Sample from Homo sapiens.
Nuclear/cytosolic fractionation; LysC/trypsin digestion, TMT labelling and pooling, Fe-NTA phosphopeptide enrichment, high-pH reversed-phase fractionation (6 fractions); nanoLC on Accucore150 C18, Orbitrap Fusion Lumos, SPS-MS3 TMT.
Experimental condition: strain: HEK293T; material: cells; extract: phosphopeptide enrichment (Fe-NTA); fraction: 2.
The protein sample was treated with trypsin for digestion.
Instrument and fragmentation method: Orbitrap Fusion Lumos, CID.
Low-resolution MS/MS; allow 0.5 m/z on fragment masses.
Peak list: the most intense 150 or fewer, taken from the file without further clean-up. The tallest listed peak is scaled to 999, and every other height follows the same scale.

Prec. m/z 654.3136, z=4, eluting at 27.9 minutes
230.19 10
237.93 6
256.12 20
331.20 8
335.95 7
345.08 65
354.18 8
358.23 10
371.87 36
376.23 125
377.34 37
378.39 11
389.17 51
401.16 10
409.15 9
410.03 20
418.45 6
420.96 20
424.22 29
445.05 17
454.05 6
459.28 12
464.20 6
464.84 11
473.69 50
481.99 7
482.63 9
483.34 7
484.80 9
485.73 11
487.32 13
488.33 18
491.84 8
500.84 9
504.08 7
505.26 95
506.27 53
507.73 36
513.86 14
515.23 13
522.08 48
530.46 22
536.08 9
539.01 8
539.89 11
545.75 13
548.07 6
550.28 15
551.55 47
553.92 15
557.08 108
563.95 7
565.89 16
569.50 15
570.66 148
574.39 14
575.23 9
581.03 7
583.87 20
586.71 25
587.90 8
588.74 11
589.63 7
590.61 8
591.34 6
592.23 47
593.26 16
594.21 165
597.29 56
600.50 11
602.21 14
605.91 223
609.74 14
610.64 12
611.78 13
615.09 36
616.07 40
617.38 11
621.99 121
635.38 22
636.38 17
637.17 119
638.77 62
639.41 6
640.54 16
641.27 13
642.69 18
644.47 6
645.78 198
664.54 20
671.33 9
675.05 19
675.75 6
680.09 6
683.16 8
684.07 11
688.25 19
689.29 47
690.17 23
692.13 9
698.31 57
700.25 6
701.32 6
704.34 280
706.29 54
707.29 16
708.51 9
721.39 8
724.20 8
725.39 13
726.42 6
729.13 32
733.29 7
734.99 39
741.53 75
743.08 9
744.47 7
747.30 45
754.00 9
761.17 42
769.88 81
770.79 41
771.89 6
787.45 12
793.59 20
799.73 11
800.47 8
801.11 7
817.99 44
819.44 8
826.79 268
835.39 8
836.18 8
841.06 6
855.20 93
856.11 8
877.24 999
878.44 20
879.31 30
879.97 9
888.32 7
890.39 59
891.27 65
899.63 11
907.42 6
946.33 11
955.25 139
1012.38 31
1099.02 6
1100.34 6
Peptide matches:
1) [TMT6plex]-TGRDTPENGET[Phospho]AIGAENSEK[TMT6plex] (50%)
2) [TMT6plex]-TGRDT[Phospho]PENGETAIGAENSEK[TMT6plex] (40%)
3) [TMT6plex]-T[Phospho]GRDTPENGETAIGAENSEK[TMT6plex] (5%)
Same sequence; the site is what is uncertain.
Source protein: Formin-binding protein 4 (FNBP4, Q8N3X1)
Location: 475-494
Protein's organism: Homo sapiens
Fragment assignments (first sequence): 376.23 -> y1 | 377.34 -> y1 13C | 505.26 -> y2 | 592.23 -> y3 | 593.26 -> y3 13C | 616.07 -> y10-H3PO4 2+ | 689.29 -> y4-NH3 | 690.17 -> y4-NH3 13C | 706.29 -> y4 | 707.29 -> y4 13C | 769.88 -> b12 2+ | 826.79 -> b13 2+ | 855.20 -> b14 2+ | 890.39 -> b15 2+ | 955.25 -> b16 2+